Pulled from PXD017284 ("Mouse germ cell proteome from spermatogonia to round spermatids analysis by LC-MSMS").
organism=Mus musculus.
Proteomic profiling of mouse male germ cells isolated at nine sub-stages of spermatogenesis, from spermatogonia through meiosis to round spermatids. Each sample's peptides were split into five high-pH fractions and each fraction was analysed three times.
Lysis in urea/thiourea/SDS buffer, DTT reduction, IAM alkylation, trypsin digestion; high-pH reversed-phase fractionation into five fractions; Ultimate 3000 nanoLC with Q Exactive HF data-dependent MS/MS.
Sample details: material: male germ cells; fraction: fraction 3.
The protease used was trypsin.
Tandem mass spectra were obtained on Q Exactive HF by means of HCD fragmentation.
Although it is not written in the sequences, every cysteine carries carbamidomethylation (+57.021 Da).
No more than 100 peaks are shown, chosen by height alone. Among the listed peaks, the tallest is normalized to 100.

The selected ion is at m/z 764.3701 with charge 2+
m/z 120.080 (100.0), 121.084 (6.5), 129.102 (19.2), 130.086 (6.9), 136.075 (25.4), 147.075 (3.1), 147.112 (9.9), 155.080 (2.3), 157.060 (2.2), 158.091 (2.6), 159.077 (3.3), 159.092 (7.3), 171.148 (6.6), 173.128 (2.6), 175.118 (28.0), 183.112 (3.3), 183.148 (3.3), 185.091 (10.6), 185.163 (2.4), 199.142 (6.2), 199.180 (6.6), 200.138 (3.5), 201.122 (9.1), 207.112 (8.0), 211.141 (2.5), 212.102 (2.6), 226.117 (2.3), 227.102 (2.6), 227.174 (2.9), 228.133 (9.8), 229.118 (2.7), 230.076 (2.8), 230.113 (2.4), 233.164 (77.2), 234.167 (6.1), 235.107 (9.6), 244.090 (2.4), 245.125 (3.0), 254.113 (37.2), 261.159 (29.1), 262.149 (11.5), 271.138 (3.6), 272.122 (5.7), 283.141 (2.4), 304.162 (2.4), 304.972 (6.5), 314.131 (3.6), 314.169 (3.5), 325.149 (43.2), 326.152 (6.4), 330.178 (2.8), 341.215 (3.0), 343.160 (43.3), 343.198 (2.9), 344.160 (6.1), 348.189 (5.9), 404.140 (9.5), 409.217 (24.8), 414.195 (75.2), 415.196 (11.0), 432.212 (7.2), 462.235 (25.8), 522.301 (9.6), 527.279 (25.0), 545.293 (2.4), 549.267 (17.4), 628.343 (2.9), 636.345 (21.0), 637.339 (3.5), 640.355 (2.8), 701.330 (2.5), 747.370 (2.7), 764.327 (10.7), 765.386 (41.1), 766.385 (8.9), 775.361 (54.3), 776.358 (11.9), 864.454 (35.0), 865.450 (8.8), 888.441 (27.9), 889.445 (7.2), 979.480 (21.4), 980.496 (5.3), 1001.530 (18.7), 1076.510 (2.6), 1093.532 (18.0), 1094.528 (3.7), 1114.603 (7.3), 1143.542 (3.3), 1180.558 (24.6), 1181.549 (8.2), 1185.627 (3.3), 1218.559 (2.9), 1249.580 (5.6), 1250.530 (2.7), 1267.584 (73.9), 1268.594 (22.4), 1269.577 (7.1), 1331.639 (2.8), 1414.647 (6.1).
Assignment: LFSSNDVENIFSR [near certain]
PTMs: none | Calculated mass: 1526.7365 Da | Intensity explained: 57% | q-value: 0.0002 | Protein: Son of sevenless homolog 1 (Sos1, Q62245) | Order not fixed by the main ion series: V7-E8
Assignments: 175.118 is y1+ +R, 262.149 is y2+ +S, 409.217 is y3+ +F, 522.301 is y4+ +I, 636.345 is y5+ +N, 864.454 is y7+ +VE, 979.480 is y8+ +D, 1093.532 is y9+ +N, 1180.558 is y10+ +S, 1267.584 is y11+ +S, 1414.647 is y12+ +F, 261.159 is b2+ +LF, 348.189 is b3+ +S, 549.267 is b5+ +SN, 158.091 is y1-NH3+, 245.125 is y2-NH3+, 747.370 is y6-H2O+, 330.178 is b3-H2O+, 1249.580 is b11-NH3+, 233.164 is a2+, 200.138 is internal NI-CO, 201.122 is internal VE-CO, 207.112 is internal FS-CO, 228.133 is internal NI, 229.118 is internal VE, 230.076 is internal ND, 235.107 is internal FS, 244.090 is internal EN, 325.149 is internal VEN-H2O, 343.160 is internal VEN, 404.140 is internal SSND, 462.235 is internal NIFS, 120.080 is imm F, 121.084 is imm F M+1, 234.167 is a2+ M+1, 326.152 is internal VEN-H2O M+1, 344.160 is internal VEN M+1, 865.450 is y7+ M+1, 1094.528 is y9+ M+1, 1268.594 is y11+ M+1